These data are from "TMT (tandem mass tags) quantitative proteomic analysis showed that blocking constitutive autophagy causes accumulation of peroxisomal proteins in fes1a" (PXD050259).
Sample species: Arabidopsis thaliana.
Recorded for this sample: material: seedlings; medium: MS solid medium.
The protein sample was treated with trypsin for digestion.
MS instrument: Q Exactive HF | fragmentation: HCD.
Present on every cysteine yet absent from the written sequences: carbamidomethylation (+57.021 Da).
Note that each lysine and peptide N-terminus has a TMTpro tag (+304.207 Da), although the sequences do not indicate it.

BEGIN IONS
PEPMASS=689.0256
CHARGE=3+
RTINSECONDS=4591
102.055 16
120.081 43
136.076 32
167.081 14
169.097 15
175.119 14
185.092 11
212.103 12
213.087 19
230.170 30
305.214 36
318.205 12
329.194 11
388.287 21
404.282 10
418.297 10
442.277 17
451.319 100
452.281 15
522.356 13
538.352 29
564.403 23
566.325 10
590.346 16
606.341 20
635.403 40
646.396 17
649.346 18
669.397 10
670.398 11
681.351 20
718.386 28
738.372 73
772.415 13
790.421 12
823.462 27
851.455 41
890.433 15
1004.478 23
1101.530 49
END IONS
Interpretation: FNDGLLPNGDFELGPR (confidence 99%)
Molecular formula: C87[13C]7H142N22[15N]2O28 | Cleavages seen: 12 of 15 | Observed mass: 2064.055 Da | Specificity: one end was not made by the enzyme
Fragment annotation: 175.119 y1, 329.194 y3, 442.277 y4, 718.386 y6, 890.433 y8, 1004.478 y9, 1101.530 y10, 452.281 b1, 566.325 b2, 681.351 b3, 738.372 b4, 851.455 b5, 823.462 a5, 102.055 imm(E), 120.081 imm(F), 305.214 tag ion